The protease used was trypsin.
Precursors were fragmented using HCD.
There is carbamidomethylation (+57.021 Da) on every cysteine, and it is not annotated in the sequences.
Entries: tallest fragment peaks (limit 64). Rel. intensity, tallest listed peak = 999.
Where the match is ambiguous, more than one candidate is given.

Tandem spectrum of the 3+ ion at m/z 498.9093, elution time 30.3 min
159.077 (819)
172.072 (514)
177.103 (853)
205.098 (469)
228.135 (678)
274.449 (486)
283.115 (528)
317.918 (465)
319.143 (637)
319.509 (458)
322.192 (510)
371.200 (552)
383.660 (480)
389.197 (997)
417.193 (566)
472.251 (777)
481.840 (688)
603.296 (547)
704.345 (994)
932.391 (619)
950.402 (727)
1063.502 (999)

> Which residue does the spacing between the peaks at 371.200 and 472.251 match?
The gap amounts to 101.051; the matching residue is threonine (T) at residue mass 101.048.

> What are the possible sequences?
INGFLDMTMTHSK
Certainty: firm, 99%
Competing matches: none found

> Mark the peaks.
{"int(NG)": 172.072, "y3-H2O++": 177.103, "int(GF)": 205.098, "b2+": 228.135, "int(NGF)": 319.143, "y3+": 371.200, "y4+": 472.251, "y5+": 603.296, "y6+": 704.345, "y8-H2O+": 932.391, "y8+": 950.402, "y9+": 1063.502}

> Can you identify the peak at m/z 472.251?
m/z 472.251 is y4+: the last 4 residues (THSK), charge 1+.